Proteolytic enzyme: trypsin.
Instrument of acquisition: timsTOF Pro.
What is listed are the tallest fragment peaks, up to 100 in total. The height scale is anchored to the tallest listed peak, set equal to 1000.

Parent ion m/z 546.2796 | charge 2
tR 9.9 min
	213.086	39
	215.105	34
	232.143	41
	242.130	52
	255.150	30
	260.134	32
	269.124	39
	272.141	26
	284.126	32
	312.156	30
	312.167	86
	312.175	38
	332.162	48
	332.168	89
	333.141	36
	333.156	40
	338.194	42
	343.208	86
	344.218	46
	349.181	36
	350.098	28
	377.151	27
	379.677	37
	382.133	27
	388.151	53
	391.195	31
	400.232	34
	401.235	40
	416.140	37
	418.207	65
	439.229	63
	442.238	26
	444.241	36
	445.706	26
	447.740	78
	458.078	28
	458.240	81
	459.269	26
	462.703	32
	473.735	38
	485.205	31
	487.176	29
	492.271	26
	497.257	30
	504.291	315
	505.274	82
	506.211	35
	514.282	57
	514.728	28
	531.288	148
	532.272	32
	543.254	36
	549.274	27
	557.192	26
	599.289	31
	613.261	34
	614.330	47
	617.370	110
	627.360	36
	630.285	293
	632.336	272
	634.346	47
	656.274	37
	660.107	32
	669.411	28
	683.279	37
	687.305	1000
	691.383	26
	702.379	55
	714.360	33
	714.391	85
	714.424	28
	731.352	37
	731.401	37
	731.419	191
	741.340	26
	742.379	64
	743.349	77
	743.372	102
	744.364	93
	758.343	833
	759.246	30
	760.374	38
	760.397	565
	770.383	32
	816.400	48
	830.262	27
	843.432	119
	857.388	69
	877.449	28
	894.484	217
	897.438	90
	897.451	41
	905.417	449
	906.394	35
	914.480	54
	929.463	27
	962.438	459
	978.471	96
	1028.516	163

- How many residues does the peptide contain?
  10 residues.

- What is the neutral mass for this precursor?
  The expression (m/z − 1.00728) × 2 evaluates to 1090.545 Da.

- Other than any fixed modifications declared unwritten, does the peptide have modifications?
  Yes, the peptide is modified: oxidation on M3.

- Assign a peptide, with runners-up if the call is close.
  IAM[Oxidation]QTLDAGR
ID confidence: 99%

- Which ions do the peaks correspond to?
  232.14	y2
332.16	b3
418.21	y4
445.71	y8-NH3++
514.28	precursor-CH4SO++
531.29	y5
543.25	b5-H2O
614.33	y6-H2O
632.34	y6
742.38	y7-H2O
743.37	y7-NH3
760.40	y7
843.43	y8-CH4SO
978.47	y9